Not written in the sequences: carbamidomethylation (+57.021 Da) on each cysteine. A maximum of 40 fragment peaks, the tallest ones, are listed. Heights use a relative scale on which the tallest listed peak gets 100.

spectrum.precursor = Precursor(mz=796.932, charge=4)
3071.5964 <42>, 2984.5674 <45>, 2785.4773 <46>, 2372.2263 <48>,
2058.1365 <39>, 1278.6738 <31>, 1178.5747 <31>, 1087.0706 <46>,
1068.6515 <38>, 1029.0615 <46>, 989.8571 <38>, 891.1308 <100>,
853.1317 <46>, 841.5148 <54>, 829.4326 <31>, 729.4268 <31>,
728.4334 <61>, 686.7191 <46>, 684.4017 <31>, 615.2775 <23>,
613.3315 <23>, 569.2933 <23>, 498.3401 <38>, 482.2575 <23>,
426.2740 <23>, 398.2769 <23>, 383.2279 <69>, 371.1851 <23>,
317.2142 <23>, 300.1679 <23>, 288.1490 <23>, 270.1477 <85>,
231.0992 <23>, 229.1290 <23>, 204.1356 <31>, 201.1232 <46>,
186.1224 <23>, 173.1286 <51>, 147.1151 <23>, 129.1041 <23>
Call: LSSLIDALAEDPKNQIWVISGRDQAFLGK (0.90)
Theoretical neutral mass: 3183.6928 Da
Explained intensity: 45%
Bonds covered: 9 of 28
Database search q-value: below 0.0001
Measured neutral mass: 3183.699 Da
Assignments:
3071.5964 <42> [y28], 2984.5674 <45> [y27], 2785.4773 <46> [unknown], 2372.2263 <48> [y21],
2058.1365 <39> [unknown], 1278.6738 <31> [y23(2+)], 1178.5747 <31> [unknown], 1087.0706 <46> [unknown],
1068.6515 <38> [unknown], 1029.0615 <46> [y18(2+)], 989.8571 <38> [unknown], 891.1308 <100> [y24(3+)],
853.1317 <46> [unknown], 841.5148 <54> [unknown], 829.4326 <31> [unknown], 729.4268 <31> [unknown],
728.4334 <61> [unknown], 686.7191 <46> [unknown], 684.4017 <31> [unknown], 615.2775 <23> [unknown],
613.3315 <23> [unknown], 569.2933 <23> [unknown], 498.3401 <38> [unknown], 482.2575 <23> [unknown],
426.2740 <23> [unknown], 398.2769 <23> [unknown], 383.2279 <69> [b4-H2O], 371.1851 <23> [unknown],
317.2142 <23> [y3], 300.1679 <23> [int IW], 288.1490 <23> [unknown], 270.1477 <85> [b3-H2O],
231.0992 <23> [unknown], 229.1290 <23> [unknown], 204.1356 <31> [y2], 201.1232 <46> [b2],
186.1224 <23> [y2-H2O], 173.1286 <51> [a2], 147.1151 <23> [y1], 129.1041 <23> [unknown]

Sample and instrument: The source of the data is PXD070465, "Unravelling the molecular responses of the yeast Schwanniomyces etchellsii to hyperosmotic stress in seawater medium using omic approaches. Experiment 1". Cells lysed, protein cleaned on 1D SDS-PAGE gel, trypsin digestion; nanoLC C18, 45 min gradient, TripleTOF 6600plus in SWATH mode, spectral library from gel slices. Conditions of this sample: organism: Schwanniomyces etchellsii; strain: CECT 11406; material: yeast cells. The protease used was trypsin. Instrument: TripleTOF 6600+.